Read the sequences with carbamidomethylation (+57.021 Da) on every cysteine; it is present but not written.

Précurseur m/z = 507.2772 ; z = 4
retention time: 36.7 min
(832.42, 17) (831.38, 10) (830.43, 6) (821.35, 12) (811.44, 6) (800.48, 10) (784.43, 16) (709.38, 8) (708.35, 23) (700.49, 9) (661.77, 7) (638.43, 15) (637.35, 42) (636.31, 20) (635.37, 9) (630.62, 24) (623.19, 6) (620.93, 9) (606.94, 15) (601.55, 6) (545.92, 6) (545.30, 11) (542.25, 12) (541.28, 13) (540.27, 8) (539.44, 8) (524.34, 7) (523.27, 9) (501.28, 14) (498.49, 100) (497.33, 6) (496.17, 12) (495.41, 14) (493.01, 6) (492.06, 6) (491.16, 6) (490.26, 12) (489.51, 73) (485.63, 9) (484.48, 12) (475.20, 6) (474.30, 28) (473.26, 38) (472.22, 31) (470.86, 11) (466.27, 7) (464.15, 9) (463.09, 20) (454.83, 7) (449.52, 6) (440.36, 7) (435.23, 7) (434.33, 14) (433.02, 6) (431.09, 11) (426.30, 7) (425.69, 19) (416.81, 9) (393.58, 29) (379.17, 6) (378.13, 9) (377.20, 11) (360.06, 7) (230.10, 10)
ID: HASRVAVEKVQLAEDRAF
ID confidence: 0.99
PTMs: none | Molecular formula: C88H144N28O27 | Calculated monoisotopic mass: 2025.0756 Da | Mass error: +2.0 ppm | Backbone bonds with an ion: 6 of 17 | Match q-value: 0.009 | Taxon: Homo sapiens | Order not shown by the fragments: S3-K9, V10-Q11, E14-F18
Peak identities:
  637.35 y5
  708.35 y6
  821.35 y7
  606.94 y16³⁺
  630.62 y17³⁺
  489.51 b9²⁺
  832.42 b8-H2O
  638.43 y5 iso1
  709.38 y6 iso1

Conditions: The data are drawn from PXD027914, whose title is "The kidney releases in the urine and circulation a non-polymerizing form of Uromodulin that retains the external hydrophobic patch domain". The sample originates from Homo sapiens. Recorded for this sample: method: Orbitrap Fusion Lumos, chymotrypsin digest, CID. Enzyme used for proteolysis: chymotrypsin. The fragmentation method was CID. MS2 resolution: low (0.5 m/z tolerance).